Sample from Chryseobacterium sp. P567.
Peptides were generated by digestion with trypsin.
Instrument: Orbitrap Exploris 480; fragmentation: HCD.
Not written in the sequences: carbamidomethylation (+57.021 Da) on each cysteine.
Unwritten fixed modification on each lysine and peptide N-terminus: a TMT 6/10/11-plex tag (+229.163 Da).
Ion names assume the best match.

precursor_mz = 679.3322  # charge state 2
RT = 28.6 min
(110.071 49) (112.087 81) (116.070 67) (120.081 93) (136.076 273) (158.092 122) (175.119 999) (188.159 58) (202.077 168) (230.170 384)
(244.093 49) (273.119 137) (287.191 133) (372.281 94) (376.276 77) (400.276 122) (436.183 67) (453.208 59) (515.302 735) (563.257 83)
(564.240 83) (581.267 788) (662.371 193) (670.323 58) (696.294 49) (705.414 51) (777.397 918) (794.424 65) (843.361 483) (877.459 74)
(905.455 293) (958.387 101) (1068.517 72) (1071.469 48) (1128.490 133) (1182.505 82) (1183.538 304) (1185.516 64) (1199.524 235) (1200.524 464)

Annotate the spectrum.
y1 at 175.119; y3 at 453.208; y4 at 581.267; y5 at 696.294; y6 at 843.361; y7 at 958.387; y8 at 1071.469; b1 at 287.191; b2 at 400.276; b3 at 515.302; b4 at 662.371; b5 at 777.397; b6 at 905.455; b7 at 1068.517; b8 at 1183.538; y1-NH3 at 158.092; y2-NH3 at 273.119; y3-NH3 at 436.183; y4-H2O at 563.257; y4-NH3 at 564.240; a2 at 372.281; a6 at 877.459; p-H2O^2+ at 670.323; int DQ at 244.093; immonium R-NH3 at 112.087; immonium F at 120.081; immonium Y at 136.076; cleaved tag at 230.170

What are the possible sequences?
1) GLDFDQYDR (0.99)

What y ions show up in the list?
y1, y3, y4, y5, y6, y7 and y8.

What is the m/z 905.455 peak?
You are looking at b6 at m/z 905.455, which corresponds to the first 6 residues (GLDFDQ), charge 1+.